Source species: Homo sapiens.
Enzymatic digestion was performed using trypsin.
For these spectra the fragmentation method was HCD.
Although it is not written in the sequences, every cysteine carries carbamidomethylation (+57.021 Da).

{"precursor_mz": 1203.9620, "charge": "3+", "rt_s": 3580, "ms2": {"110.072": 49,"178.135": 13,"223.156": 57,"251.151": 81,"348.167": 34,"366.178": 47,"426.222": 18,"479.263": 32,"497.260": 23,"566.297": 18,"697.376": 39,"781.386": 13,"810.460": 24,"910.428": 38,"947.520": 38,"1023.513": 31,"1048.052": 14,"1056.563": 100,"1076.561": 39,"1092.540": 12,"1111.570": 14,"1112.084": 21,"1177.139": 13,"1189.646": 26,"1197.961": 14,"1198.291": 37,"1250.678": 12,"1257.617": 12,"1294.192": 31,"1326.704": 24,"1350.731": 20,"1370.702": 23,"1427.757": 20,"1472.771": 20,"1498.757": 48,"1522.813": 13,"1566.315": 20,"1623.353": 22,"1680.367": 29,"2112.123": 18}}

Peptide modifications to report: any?
No.

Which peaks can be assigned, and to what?
110.072 is immonium H; 223.156 is a2; 251.151 is b2; 348.167 is b3-H2O; 366.178 is b3; 426.222 is y3; 479.263 is b4; 497.260 is y4; 566.297 is b5; 697.376 is y6; 781.386 is b7; 810.460 is y7; 910.428 is b8; 947.520 is y8; 1023.513 is b9; 1048.052 is y19-NH3++; 1056.563 is y19++; 1076.561 is y9; 1092.540 is b10-H2O; 1112.084 is y20-NH3++; 1177.139 is y21++; 1189.646 is y10; 1197.961 is precursor-H2O+++; 1198.291 is precursor-NH3+++; 1250.678 is y22++; 1257.617 is b11; 1294.192 is y23++; 1326.704 is y11; 1350.731 is y24++; 1370.702 is b12; 1427.757 is y12; 1498.757 is b13; 1566.315 is y28++; 1680.367 is y30++; 2112.123 is y19

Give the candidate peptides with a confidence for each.
HLDLSTNEISFLQPGAFQALTHLEHLSLAHNR (99%)

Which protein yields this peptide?
Transforming growth factor beta activator LRRC32 (LRRC32, Q14392), residues 77 to 108.

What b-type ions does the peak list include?
b2, b3, b4, b5, b7, b8, b9, b11, b12 and b13.

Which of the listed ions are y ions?
y3, y4, y6, y7, y8, y9, y10, y11, y12, y19, y21, y22, y23, y24, y28 and y30.